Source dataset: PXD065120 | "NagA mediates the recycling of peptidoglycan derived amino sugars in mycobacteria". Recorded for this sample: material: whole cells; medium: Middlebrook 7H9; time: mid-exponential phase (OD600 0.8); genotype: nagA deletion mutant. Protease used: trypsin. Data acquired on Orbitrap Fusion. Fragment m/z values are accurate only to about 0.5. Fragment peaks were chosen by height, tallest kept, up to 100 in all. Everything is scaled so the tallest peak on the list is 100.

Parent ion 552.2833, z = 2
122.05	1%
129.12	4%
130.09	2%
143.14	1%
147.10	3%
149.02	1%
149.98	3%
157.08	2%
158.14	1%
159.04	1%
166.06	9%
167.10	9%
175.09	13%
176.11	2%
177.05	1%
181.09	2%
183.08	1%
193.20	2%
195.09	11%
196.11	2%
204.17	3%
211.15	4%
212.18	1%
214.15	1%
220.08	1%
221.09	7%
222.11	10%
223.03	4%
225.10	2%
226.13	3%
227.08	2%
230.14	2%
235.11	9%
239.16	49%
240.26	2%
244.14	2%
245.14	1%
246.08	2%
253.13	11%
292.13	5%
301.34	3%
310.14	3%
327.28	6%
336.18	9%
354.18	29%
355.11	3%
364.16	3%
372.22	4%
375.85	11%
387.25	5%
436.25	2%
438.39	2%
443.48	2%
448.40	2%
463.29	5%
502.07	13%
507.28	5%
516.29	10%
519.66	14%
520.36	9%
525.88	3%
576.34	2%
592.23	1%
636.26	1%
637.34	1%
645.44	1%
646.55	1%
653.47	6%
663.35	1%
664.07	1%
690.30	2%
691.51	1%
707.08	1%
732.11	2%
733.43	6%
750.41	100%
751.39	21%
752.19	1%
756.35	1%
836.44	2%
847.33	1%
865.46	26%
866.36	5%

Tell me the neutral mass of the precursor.
The value is 1102.552 Da, the product of (m/z − 1.00728) and 2.

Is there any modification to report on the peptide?
Negative.

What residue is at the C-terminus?
Arginine [R].

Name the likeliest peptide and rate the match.
THDPHEVLR (prob. 99%)

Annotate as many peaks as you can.
175.09 is y1, 211.15 is a2, 221.09 is b2-18, 222.11 is b2-17, 239.16 is b2, 327.28 is y5^2, 336.18 is b3-18, 354.18 is b3, 355.11 is b3+i, 375.85 is y6^2, 387.25 is y3, 502.07 is y8^2, 516.29 is y4, 653.47 is y5, 733.43 is y6-17, 750.41 is y6, 751.39 is y6+i, 865.46 is y7, 866.36 is y7+i

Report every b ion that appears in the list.
b2 and b3.

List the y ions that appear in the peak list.
y1, y3, y4, y5, y6, y7 and y8.